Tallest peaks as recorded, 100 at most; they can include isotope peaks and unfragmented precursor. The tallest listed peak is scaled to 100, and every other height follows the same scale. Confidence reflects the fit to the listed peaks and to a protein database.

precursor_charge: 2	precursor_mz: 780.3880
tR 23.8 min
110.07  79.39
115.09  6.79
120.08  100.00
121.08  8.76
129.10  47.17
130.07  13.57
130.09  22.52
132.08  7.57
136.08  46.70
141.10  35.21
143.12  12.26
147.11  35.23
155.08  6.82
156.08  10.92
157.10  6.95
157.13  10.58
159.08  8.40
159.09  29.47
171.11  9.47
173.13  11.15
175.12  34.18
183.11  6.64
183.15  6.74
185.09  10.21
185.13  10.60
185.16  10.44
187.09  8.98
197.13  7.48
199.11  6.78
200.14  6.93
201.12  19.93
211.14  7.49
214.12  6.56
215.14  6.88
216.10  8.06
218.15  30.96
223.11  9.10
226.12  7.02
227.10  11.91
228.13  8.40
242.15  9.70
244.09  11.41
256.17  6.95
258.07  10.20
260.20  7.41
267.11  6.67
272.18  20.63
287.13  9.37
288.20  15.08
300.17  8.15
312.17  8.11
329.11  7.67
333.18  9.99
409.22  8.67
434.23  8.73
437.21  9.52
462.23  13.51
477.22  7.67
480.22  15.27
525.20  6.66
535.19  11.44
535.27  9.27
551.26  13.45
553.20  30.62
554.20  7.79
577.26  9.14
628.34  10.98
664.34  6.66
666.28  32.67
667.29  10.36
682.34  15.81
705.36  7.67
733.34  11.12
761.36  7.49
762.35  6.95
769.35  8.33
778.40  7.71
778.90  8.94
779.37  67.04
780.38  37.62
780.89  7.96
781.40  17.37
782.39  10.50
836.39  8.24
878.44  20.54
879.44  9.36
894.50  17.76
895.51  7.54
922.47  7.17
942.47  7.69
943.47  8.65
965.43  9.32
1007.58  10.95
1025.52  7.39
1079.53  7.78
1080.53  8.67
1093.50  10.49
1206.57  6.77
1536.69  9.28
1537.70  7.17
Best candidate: (fo)-NDASHLLVFTTDAK
Probability correct: 0.90
Modified residues: formylation on the N-terminus
Chemical formula: C68H106N18O24
Monoisotopic mass: 1558.7627 Da
Matched intensity: 42%
Bond coverage: 10 of 13
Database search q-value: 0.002
Peak labels: 120.08 -> immonium F; 110.07 -> immonium H; 129.10 -> y1-H2O; 147.11 -> y1; 666.28 -> b6; 218.15 -> y2; 553.20 -> b5; 130.09 -> y1-NH3; 878.44 -> b8; 201.12 -> y2-NH3; 894.50 -> y8; 682.34 -> y6; 535.19 -> b5-H2O; 1007.58 -> y9; 667.29 -> b6 isotope; 258.07 -> b2; 333.18 -> y3; 879.44 -> b8 isotope; 535.27 -> y5; 121.08 -> immonium F isotope; 434.23 -> y4; 409.22 -> internal ASHL; 554.20 -> b5 isotope; 329.11 -> b3; 895.51 -> y8 isotope; 761.36 -> b7-H2O; 1025.52 -> b9; 762.35 -> b7-NH3; 200.14 -> y2-H2O; 525.20 -> a5; 664.34 -> y6-H2O

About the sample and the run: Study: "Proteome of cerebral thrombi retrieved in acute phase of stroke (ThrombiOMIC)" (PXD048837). Species sampled: Homo sapiens. The protease used was trypsin. Mass spectrometer Q Exactive, fragmentation HCD.